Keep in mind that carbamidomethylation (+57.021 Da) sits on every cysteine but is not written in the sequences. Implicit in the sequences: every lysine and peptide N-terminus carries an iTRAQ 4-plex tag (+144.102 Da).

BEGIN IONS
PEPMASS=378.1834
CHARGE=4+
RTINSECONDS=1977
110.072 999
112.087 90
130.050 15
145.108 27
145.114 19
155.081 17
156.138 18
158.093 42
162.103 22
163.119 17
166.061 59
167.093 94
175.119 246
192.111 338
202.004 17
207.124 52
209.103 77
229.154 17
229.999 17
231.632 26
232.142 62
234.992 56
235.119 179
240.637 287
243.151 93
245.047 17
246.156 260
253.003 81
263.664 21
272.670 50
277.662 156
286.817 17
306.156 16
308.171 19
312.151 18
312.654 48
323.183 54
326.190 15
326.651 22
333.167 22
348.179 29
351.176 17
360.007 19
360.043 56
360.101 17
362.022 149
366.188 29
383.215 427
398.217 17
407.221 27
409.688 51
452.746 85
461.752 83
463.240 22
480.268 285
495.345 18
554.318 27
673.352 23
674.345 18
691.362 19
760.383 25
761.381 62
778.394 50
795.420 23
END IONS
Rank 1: SPRS(ph)PSGHPHAR (0.90)
Molecular formula: C57[13C]3H97N23[15N]O20P; Calculated mass: 1508.7120 Da; Error: -4.9 ppm; Intensity explained: 75%; Cleavages seen: 9 of 11; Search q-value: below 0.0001; Observed mass: 1508.704 Da; Order not shown by the fragments: P2-R3, G7-H8
Marked peaks:
* 175.119 = y(1) +R
* 246.156 = y(2) +A
* 383.215 = y(3) +H
* 192.111 = y(3)²⁺
* 480.268 = y(4) +P
* 240.637 = y(4)²⁺
* 674.345 = y(6) +GH
* 761.381 = y(7) +S
* 286.817 = y(8)³⁺ +P
* 232.142 = b(1) +S
* 243.151 = b(3)²⁺ +PR
* 326.651 = b(4)²⁺ +S(ph)
* 158.093 = y(1)-NH3
* 366.188 = y(3)-NH3
* 463.240 = y(4)-NH3
* 554.318 = b(4)-H3PO4
* 277.662 = b(4)-H3PO4²⁺
* 326.190 = b(5)-H3PO4²⁺
* 409.688 = b(6)-H2O²⁺
* 795.420 = b(7)-H3PO4
* 398.217 = b(7)-H3PO4²⁺
* 207.124 = int(HP-CO)
* 209.103 = int(HA)
* 235.119 = int(HP)
* 306.156 = int(PHA)
* 110.072 = imm H
* 112.087 = imm R-NH3
* 145.108 = tag ion

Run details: The material is from Mus musculus. The proteins had been digested by trypsin. Which instrument? Q Exactive.